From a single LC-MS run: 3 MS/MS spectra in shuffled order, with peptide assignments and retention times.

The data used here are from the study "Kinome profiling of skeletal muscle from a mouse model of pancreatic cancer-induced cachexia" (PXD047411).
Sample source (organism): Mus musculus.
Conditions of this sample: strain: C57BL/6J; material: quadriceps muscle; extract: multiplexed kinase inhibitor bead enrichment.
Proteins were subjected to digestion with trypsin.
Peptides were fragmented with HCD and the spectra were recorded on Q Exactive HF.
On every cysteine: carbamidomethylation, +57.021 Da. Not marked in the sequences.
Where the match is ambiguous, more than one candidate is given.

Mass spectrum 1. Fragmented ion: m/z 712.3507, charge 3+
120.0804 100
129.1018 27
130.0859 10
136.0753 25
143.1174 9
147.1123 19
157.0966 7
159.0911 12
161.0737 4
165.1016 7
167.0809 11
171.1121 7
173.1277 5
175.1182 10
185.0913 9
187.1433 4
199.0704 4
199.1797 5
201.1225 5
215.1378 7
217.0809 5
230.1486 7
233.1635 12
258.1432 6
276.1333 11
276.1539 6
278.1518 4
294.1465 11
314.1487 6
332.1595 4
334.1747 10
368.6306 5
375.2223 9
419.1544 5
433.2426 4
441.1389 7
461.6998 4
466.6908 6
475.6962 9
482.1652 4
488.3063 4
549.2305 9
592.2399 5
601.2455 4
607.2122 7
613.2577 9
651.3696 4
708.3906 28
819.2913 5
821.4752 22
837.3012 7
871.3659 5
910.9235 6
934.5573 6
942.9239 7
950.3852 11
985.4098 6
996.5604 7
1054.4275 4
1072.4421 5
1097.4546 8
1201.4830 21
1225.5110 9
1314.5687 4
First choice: WNRPDSDGGSEIIGYIVEK (confidence 99%)
Interpreted peaks: 129.1018 is y1-18, 130.0859 is y1-17, 136.0753 is Y immonium, 147.1123 is y1, 159.0911 is W immonium, 258.1432 is y2-18, 276.1539 is y2, 334.1747 is internal-IGY, 375.2223 is y3, 433.2426 is internal-GYIV, 488.3063 is y4, 592.2399 is b11-18^2, 601.2455 is b11^2, 651.3696 is y5, 708.3906 is y6, 821.4752 is y7, 871.3659 is b7, 934.5573 is y8, 985.4098 is b9, 1054.4275 is b10-18, 1072.4421 is b10, 1201.4830 is b11, 1314.5687 is b12
RT (min): 85.4

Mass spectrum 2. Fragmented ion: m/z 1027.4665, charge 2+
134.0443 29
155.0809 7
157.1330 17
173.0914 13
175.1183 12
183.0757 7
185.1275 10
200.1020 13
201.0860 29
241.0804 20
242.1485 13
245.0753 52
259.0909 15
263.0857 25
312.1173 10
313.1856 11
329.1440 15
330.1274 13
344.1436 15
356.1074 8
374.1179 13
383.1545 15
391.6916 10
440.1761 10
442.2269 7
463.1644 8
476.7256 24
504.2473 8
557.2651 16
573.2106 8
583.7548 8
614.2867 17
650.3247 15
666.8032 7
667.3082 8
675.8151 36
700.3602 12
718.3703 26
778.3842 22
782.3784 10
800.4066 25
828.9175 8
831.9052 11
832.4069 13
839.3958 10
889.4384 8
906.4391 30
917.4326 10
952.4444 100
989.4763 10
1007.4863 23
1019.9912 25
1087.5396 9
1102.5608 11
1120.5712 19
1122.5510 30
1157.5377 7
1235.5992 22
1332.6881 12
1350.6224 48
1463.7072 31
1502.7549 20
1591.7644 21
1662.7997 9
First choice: ALQEAHQQTLDDLQAEED (confidence 99%)
Interpreted peaks: 134.0443 is y1, 157.1330 is a2, 173.0914 is internal-EA-28, 183.0757 is internal-EA-18, 185.1275 is b2, 200.1020 is internal-QA, 201.0860 is internal-EA, 241.0804 is internal-EE-18, 242.1485 is internal-LQ, 245.0753 is y2-18, 259.0909 is internal-EE, 263.0857 is y2, 312.1173 is internal-AEE-18, 313.1856 is b3, 329.1440 is internal-QEA, 330.1274 is internal-AEE, 344.1436 is internal-LDD, 374.1179 is y3-18, 442.2269 is b4, 463.1644 is y4, 504.2473 is b9^2, 573.2106 is y5-18, 650.3247 is b6, 666.8032 is b12-18^2, 667.3082 is b12-17^2, 675.8151 is b12^2, 778.3842 is b7, 831.9052 is b15^2, 832.4069 is b15^2 iso1, 906.4391 is b8, 989.4763 is b9-18, 1007.4863 is b9, 1102.5608 is b10-18, 1120.5712 is b10, 1235.5992 is b11, 1350.6224 is b12, 1463.7072 is b13, 1591.7644 is b14, 1662.7997 is b15
RT (min): 60.4

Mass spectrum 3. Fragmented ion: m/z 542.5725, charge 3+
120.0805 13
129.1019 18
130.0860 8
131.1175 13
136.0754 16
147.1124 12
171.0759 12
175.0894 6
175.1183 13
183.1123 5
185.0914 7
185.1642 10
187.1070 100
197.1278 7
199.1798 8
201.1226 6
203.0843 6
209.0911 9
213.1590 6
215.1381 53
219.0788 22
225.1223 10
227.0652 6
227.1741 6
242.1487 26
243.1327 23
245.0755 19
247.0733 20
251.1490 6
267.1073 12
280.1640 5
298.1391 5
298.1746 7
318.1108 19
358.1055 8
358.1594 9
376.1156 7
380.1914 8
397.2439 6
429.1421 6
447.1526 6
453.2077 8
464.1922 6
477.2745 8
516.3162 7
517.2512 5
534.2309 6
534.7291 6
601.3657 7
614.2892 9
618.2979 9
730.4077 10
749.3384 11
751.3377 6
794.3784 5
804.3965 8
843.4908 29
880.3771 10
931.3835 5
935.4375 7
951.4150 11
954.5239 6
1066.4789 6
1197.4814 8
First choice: IEDMAMMTHLHEPA (confidence 99%)
Interpreted peaks: 187.1070 is y2, 215.1381 is a2, 225.1223 is b2-18, 243.1327 is b2, 298.1391 is y3-18, 318.1108 is internal-DMA, 358.1055 is internal-EDM-18, 358.1594 is b3, 376.1156 is internal-EDM, 380.1914 is internal-LHE, 447.1526 is internal-EDMA, 453.2077 is y4, 517.2512 is internal-HLHE, 804.3965 is y7, 935.4375 is y8, 1066.4789 is y9
RT (min): 64.4